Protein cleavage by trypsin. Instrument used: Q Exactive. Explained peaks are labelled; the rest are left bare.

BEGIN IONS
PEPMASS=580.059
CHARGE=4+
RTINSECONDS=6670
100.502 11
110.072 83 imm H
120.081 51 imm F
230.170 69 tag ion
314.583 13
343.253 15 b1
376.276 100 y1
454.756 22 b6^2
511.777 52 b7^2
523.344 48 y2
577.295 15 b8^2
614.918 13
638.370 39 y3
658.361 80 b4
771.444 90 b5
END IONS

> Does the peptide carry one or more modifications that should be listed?
Yes. What should be reported: a TMT 6/10/11-plex tag on the N-terminus and a TMT 6/10/11-plex tag on K16.

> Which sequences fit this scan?
(tmt)-LEADLHNMQGLVEDFK(tmt)
Match confidence: 0.99
Lower-ranked matches: n/a